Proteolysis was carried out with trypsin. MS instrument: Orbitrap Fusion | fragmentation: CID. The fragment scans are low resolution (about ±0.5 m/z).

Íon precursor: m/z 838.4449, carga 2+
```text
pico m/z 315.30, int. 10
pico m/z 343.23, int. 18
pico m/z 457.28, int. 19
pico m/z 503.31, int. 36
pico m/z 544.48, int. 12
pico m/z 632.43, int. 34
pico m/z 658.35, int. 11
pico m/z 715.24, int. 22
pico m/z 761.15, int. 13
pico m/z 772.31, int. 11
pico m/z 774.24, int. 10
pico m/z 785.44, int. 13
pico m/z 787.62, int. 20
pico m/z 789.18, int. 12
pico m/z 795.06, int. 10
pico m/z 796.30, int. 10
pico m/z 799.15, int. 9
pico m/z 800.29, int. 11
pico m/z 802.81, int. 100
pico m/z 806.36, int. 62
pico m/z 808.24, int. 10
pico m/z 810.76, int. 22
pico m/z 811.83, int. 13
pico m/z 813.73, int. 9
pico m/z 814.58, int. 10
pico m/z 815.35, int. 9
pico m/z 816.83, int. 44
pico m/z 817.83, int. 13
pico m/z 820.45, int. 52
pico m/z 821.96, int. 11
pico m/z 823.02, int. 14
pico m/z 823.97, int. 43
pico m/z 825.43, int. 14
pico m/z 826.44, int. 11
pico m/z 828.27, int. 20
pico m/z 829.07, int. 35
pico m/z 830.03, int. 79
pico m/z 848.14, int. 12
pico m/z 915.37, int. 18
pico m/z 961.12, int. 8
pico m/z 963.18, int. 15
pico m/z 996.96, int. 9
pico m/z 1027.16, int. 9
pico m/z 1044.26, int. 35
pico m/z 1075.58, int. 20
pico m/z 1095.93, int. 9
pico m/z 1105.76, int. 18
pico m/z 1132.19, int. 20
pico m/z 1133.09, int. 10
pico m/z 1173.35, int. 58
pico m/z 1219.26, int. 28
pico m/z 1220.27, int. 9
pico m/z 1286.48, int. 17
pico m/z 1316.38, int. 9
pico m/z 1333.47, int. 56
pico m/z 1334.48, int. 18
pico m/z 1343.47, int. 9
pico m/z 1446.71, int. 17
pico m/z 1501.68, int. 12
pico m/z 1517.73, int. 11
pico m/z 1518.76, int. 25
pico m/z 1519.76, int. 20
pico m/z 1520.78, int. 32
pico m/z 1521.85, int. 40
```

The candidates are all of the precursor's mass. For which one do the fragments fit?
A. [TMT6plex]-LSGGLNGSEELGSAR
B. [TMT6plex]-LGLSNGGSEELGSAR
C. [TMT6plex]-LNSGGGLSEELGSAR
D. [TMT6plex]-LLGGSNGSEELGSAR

Option C. Matching the b and y ions to the spectrum gives 15 for A, 13 for B, 21 for C and 14 for D.

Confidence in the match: 0.99
Fragment assignments:
  1173.35 b10+
  1333.47 y14+
  503.31 y5+
  1044.26 b9+
  829.07 prec-H2O++
  632.43 y6+
  1219.26 y13+
  715.24 b6+
  828.27 b7+
  1075.58 y11+
  1132.19 y12+
  457.28 b2+
  343.23 b1+
  915.37 b8+
  1334.48 y14+ 13C
  1286.48 b11+
  761.15 y7+
  1501.68 b14+
  848.14 y8+
  658.35 b5+
  315.30 a1+
  1133.09 y12+ 13C
  1316.38 y14-NH3+
  1220.27 y13+ 13C
  1343.47 b12+
  961.12 y9+